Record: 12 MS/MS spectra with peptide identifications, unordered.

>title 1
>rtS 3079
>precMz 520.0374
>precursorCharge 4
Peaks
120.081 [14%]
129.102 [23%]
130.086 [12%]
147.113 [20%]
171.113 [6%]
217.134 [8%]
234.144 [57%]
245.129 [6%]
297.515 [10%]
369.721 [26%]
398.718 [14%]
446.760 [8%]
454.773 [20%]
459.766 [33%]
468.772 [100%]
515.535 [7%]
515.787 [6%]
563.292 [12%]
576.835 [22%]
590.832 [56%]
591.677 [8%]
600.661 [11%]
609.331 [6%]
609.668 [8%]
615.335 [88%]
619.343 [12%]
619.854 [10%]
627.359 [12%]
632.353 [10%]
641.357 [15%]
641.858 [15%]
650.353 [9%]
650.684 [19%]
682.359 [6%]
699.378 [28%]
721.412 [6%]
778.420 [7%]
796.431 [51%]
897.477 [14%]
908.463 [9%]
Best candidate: GRRALPSPTPFTPPRPDSK, fairly high
Interpreted peaks: immonium F (120.081); y1-H2O (129.102); y1-NH3 (130.086); y1 (147.113); internal PF-CO (217.134); y2 (234.144); internal PF (245.129); b7++ (369.721); y7++ (398.718); b9-H2O++ (459.766); b9++ (468.772); prec-H2O++++ (515.535); prec-H2O++++ iso1 (515.787); internal PPRPD (563.292); b11++ (590.832); b17+++ (615.335); b12-H2O++ (632.353); b12++ (641.357); b12++ iso1 (641.858); y6 (699.378); b7-NH3 (721.412); y7-H2O (778.420); y7 (796.431); y8 (897.477)

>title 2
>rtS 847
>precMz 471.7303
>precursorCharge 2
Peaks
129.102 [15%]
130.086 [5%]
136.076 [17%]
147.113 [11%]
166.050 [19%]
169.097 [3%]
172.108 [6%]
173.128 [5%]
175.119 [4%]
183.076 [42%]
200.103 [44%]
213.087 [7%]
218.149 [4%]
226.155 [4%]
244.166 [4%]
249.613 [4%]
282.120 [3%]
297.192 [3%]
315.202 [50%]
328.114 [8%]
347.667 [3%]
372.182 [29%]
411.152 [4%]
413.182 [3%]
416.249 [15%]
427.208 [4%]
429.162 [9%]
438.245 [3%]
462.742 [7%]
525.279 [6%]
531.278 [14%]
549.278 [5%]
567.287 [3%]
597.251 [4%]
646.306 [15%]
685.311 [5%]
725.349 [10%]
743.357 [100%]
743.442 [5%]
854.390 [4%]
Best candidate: AQPDDTPAK, high
Interpreted peaks: y1-H2O (129.102); y1-NH3 (130.086); y1 (147.113); internal PA (169.097); a2 (172.108); b2-NH3 (183.076); b2 (200.103); internal PD (213.087); y2 (218.149); y3-H2O (297.192); y3 (315.202); internal PDD (328.114); y7++ (372.182); y4 (416.249); y8-H2O++ (427.208); internal PDDT (429.162); y5 (531.278); internal PDDTPA (597.251); y6 (646.306); y7-H2O (725.349); y7 (743.357); y8-NH3 (854.390)

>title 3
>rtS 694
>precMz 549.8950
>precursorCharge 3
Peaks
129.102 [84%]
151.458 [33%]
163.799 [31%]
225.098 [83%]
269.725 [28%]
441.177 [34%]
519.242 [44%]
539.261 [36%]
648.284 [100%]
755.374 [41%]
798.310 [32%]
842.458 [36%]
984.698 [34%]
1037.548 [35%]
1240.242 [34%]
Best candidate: SHSEGEGNTTEGEEGK, fairly high
Interpreted peaks: y1-H2O (129.102); b2 (225.098); b4 (441.177); y5 (519.242); y6 (648.284); b8 (798.310)

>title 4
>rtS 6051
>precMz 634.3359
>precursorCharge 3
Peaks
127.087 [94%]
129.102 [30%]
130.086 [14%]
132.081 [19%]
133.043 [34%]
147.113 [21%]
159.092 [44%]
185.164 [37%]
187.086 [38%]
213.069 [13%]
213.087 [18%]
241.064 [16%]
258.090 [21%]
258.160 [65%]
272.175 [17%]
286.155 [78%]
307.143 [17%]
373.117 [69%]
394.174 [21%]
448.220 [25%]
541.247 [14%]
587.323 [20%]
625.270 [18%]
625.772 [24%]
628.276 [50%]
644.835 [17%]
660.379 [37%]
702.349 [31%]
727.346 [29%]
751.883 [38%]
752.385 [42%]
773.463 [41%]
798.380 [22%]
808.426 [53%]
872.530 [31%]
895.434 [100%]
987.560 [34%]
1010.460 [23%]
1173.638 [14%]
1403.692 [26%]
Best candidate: VWLVDDWDVITRQQK, high
Interpreted peaks: y1-H2O (129.102); y1-NH3 (130.086); y1 (147.113); immonium W (159.092); a2 (258.160); b2 (286.155); y9++ (587.323); y10++ (644.835); y5 (660.379); y11++ (702.349); y12++ (751.883); y12++ iso1 (752.385); y6 (773.463); y13++ (808.426); y7 (872.530); y8 (987.560); y9 (1173.638); y11 (1403.692)

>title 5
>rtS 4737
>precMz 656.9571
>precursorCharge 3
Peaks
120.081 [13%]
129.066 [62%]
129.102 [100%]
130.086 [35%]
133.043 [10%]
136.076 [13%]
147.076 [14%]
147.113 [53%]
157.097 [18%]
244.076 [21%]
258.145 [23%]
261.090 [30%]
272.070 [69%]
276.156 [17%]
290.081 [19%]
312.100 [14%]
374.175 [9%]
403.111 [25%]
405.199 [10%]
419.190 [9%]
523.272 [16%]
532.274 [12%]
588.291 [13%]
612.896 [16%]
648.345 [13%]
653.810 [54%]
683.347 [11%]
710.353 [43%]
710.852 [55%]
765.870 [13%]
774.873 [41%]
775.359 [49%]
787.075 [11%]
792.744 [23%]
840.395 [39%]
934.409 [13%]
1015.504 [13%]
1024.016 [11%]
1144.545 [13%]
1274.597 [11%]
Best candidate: EC[Carbamidomethyl]MELMMRIPTGDEEK, high
Interpreted peaks: y1-H2O (129.102); y1-NH3 (130.086); immonium C(cam) (133.043); y1 (147.113); y2-H2O (258.145); internal ME (261.090); b2-H2O (272.070); y2 (276.156); b2 (290.081); internal MEL (374.175); b3-H2O (403.111); y3 (405.199); internal MMR (419.190); internal LMMR (532.274); y10++ (588.291); y11++ (653.810); y12++ (710.353); y12++ iso1 (710.852); y13-H2O++ (765.870); y13++ (774.873); y14++ (840.395)

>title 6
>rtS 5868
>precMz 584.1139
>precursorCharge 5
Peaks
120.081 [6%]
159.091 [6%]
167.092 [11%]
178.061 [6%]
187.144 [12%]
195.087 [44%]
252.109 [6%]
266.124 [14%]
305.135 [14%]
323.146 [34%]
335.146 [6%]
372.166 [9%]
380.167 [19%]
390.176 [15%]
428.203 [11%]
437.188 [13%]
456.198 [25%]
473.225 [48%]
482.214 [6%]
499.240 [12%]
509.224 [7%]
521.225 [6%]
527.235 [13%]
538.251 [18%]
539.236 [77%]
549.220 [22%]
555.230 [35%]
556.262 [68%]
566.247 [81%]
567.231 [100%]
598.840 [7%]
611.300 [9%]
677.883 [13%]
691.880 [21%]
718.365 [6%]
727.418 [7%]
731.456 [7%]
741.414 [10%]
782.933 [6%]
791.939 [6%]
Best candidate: IRDASVTVRPTWVTIEDMDFPRLAK, fairly high
Interpreted peaks: immonium F (120.081); immonium W (159.091); b11++ (598.840); y10++ (611.300); b12++ (691.880); y12++ (718.365); y6 (731.456); b13++ (741.414); b14-H2O++ (782.933); b14++ (791.939)

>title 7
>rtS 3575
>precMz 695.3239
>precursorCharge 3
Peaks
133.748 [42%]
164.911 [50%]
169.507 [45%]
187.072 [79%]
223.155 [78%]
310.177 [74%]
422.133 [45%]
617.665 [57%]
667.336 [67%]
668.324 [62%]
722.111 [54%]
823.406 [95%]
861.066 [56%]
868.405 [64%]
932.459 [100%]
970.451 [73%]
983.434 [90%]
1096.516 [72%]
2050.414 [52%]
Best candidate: EGAQREGLM[Oxidation]LDSNDELYK, fairly high
Interpreted peaks: b2 (187.072); y2 (310.177); y5 (667.336); b8-H2O (823.406); y7 (868.405); b9-H2O (970.451); y8 (983.434); y9 (1096.516)

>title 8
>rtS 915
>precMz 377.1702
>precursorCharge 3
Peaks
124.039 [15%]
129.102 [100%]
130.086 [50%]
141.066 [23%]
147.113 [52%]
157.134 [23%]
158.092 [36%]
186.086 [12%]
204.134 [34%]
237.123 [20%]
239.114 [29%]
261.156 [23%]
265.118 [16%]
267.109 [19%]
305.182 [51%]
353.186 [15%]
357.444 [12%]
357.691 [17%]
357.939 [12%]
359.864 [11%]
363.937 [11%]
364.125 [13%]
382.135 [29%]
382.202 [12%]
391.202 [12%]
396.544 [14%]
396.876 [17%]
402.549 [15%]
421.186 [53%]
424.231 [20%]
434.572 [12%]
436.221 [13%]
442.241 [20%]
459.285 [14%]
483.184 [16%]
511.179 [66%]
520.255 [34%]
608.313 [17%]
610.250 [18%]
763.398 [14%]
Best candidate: HEDEVVC[Carbamidomethyl]NK, high
Interpreted peaks: y1-H2O (129.102); y1-NH3 (130.086); y1 (147.113); a2 (239.114); y2 (261.156); b2 (267.109); b3-H2O (364.125); b3 (382.135); y3 (421.186); a4 (483.184); b4 (511.179); y4 (520.255); b5 (610.250)

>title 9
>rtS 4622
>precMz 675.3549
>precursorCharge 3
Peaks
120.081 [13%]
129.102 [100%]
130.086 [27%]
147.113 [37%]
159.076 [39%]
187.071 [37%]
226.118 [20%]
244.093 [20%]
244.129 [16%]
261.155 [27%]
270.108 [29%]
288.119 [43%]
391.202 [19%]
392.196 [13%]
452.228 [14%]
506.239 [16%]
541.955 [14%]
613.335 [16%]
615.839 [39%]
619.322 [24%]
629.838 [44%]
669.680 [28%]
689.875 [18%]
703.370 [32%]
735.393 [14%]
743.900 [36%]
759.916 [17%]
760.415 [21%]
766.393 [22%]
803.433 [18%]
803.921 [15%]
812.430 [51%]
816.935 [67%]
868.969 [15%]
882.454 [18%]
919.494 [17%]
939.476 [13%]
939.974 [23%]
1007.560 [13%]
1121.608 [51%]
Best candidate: DATLHSRLLNHFLNMNK, high
Interpreted peaks: immonium F (120.081); y1-H2O (129.102); y1-NH3 (130.086); y1 (147.113); a2 (159.076); b2 (187.071); y2-NH3 (244.129); y2 (261.155); b3-H2O (270.108); b3 (288.119); b7++ (391.202); y3 (392.196); y7++ (452.228); y4 (506.239); y15+++ (613.335); y5 (619.322); b11++ (629.838); prec-NH3+++ (669.680); b12++ (703.370); y12-NH3++ (735.393); y12++ (743.900); b13++ (759.916); b13++ iso1 (760.415); y6 (766.393); y13-NH3++ (803.921); y13++ (812.430); b14++ (816.935); y14++ (868.969); b15++ (882.454); y15++ (919.494); b16++ (939.476); b16++ iso1 (939.974); b9 (1007.560); b10 (1121.608)

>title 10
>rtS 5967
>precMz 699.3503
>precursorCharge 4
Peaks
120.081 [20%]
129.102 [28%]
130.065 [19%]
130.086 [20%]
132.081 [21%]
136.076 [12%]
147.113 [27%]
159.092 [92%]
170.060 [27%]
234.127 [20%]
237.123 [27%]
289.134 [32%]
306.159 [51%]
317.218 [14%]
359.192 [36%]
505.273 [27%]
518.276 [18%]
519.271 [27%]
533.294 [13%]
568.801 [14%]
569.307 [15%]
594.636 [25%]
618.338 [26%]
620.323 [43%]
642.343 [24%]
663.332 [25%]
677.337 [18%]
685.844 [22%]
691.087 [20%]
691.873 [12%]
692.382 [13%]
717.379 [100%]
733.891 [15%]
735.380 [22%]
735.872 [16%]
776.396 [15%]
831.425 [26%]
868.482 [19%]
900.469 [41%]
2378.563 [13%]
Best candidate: WFTGQVMRNLHVVFTM[Oxidation]NPSSEGLK, fairly high
Interpreted peaks: immonium F (120.081); y1-H2O (129.102); y1-NH3 (130.086); y1 (147.113); immonium W (159.092); a2 (306.159); y3 (317.218); y7++ (359.192); y5 (533.294); y6 (620.323); y12++ (663.332); b11-NH3++ (677.337); b11++ (685.844); y7 (717.379); b12++ (735.380); b13-NH3++ (776.396); y8 (831.425); b15-NH3++ (900.469)

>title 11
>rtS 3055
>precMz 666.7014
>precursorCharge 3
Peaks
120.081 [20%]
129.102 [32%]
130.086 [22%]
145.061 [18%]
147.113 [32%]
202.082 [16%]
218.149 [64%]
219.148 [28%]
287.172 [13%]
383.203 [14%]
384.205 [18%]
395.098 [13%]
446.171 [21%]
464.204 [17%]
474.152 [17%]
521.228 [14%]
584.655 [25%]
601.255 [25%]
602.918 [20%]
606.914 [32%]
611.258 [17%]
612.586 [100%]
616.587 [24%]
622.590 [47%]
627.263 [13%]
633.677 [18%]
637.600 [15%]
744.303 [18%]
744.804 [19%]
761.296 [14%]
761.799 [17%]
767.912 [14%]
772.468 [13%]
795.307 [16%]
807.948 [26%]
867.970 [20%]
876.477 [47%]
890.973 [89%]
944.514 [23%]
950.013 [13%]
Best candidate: VFHVRSVTQGDVIRADAK, fairly high
Interpreted peaks: immonium F (120.081); y1-H2O (129.102); y1-NH3 (130.086); y1 (147.113); y2 (218.149); a2 (219.148); b3 (384.205); y16+++ (584.655); y17+++ (633.677); y7 (772.468); y15++ (807.948); y16-NH3++ (867.970); y16++ (876.477); b16++ (890.973); y9 (944.514); y17++ (950.013)

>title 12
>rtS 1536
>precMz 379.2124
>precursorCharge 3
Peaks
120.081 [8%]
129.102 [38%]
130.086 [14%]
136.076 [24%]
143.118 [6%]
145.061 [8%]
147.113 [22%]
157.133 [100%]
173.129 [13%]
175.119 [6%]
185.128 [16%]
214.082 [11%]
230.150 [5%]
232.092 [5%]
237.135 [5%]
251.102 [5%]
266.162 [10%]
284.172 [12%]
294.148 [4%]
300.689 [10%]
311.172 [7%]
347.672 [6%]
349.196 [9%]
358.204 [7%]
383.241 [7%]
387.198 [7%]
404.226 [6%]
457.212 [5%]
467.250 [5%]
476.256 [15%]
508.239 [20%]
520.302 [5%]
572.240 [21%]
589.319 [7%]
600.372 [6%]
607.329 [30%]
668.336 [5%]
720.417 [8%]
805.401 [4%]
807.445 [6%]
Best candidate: ALGSSISHVHK, high
Interpreted peaks: y1-H2O (129.102); y1-NH3 (130.086); internal GS (145.061); y1 (147.113); a2 (157.133); b2 (185.128); internal GSS-H2O (214.082); internal GSS (232.092); internal HV (237.135); y2-H2O (266.162); y2 (284.172); b4-H2O (311.172); y3 (383.241); y7++ (404.226); y9-H2O++ (467.250); y9++ (476.256); y4 (520.302); y5-H2O (589.319); y5 (607.329); y6 (720.417); y7 (807.445)

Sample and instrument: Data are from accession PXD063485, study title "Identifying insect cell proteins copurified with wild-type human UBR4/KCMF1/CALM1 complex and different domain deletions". The origin of the sample is Trichoplusia ni. Recorded for this sample: strain: High Five cells; material: purified recombinant human UBR4/KCMF1/CALM1 complex with copurified insect proteins; extract: HisTrap affinity and size-exclusion purification. Proteins were proteolysed with trypsin. Instrument = Orbitrap Exploris 480; fragmentation = HCD.